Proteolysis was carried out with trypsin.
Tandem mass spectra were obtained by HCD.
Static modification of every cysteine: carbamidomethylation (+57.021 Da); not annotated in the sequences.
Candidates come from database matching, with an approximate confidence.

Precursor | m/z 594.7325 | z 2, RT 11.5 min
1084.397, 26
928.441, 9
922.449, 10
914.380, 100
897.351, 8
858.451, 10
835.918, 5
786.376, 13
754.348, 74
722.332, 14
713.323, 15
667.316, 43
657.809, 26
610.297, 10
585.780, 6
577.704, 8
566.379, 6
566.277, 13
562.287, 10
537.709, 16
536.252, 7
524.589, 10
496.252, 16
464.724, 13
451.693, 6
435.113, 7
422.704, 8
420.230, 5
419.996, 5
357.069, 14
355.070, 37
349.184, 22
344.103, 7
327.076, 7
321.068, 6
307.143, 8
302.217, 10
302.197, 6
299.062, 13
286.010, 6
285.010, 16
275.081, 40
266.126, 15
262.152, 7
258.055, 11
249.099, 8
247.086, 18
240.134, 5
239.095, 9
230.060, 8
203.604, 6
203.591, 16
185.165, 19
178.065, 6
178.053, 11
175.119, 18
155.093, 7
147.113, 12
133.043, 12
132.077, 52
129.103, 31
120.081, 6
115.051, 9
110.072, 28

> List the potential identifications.
1) NCCSGNFSSR | confident

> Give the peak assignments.
F immonium (120.081) | C(cam) immonium (133.043) | y1+ (175.119) | a2+ (247.086) | b2-NH3+ (258.055) | y2+ (262.152) | b2+ (275.081) | y3+ (349.184) | b3+ (435.113) | y4+ (496.252) | y9++ (537.709) | y5+ (610.297) | y6+ (667.316) | y7+ (754.348) | y8-NH3+ (897.351) | y8+ (914.380)

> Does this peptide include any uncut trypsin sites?
The peptide contains none.

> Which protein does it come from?
Keratin-associated protein 13-1 (KRTAP13-1, Q8IUC0), residues 4 to 13 (shared; other genes: 1).